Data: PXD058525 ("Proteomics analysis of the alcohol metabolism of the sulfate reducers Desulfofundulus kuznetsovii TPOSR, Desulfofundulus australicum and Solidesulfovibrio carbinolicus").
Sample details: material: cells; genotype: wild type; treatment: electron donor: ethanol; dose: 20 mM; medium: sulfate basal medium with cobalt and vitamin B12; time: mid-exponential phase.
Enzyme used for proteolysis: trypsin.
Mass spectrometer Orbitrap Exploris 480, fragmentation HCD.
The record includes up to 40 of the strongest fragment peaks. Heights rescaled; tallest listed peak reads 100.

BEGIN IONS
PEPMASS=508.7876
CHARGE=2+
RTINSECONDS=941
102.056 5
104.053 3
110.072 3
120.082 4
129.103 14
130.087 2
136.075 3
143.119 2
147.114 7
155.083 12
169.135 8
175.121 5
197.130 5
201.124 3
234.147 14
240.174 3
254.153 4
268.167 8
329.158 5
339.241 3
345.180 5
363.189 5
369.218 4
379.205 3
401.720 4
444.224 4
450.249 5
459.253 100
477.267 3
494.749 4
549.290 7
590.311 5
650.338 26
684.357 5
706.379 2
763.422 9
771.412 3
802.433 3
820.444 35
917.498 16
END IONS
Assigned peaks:
147.114 → y1 +K
234.147 → y2 +S
363.189 → y3 +E
549.290 → y5 +SV
650.338 → y6 +T
763.422 → y7 +I
820.444 → y8 +G
917.498 → y9 +P
459.253 → y9^2
197.130 → b2 +VP
254.153 → b3 +G
129.103 → y1-18
130.087 → y1-17
345.180 → y3-18
802.433 → y8-18
401.720 → y8-18^2
450.249 → y9-18^2
169.135 → a2
155.083 → internal PG
268.167 → internal PGI
102.056 → imm. E
Sequences that fit: {"VPGITSVESK": 0.99}
PTMs: none
Chemical formula: C44H77N11O16
Calculated monoisotopic mass: 1015.5550 Da
Mass error: +5.6 ppm
Share of listed intensity explained: 81%
Cleavages seen: 8 of 9
From protein: Chromosome segregation protein SMC (C3Y92_13550, A0A4V0YR12)
Neutral mass: 1015.561 Da
Order not fixed by the main ion series: S6-V7